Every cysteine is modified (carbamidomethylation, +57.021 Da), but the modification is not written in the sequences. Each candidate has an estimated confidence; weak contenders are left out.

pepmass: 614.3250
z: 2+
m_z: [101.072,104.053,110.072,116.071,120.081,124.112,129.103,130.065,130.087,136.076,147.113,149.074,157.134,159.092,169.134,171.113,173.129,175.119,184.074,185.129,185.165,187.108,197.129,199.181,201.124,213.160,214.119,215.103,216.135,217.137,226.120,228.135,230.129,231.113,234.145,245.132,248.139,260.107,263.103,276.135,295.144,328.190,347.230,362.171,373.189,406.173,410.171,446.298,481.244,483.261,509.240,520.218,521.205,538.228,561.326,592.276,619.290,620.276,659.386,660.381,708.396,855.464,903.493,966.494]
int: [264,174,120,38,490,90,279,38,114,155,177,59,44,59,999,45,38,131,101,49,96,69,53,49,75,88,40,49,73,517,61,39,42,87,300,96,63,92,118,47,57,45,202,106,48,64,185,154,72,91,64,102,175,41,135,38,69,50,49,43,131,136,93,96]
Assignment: LMQFFDVLSK
Posterior probability: 0.99
Other contenders: none close
Formula: C58H90N12O15S
Calculated mass: 1226.6369 Da
Explained intensity: 50%
Cleavages seen: 8 of 9
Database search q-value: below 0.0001
Residues whose order the peaks leave open: L1-M2
Interpreted peaks: [(101.072, "imm. Q"), (104.053, "imm. M"), (120.081, "imm. F"), (129.103, "y1-H2O"), (130.087, "y1-NH3"), (147.113, "y1"), (216.135, "y2-H2O"), (217.137, "a2"), (234.145, "y2"), (245.132, "b2"), (328.190, "int DVL"), (347.230, "y3"), (362.171, "int FDV"), (373.189, "b3"), (410.171, "int FFD"), (446.298, "y4"), (483.261, "y8-H2O++"), (509.240, "int FFDV"), (538.228, "int QFFD"), (561.326, "y5"), (708.396, "y6"), (855.464, "y7"), (966.494, "y8-NH3")]

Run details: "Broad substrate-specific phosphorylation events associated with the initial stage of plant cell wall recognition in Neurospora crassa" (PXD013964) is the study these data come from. Sample source (organism): Neurospora crassa. Conditions of this sample: strain: FGSC 2489; genotype: wild type; medium: Vogel's salts, pre-grown on 2% sucrose; treatment: D-galacturonic acid + L-rhamnose; dose: 1 mM each; time: 2 minute. Digestion was done with trypsin. Run on Q Exactive.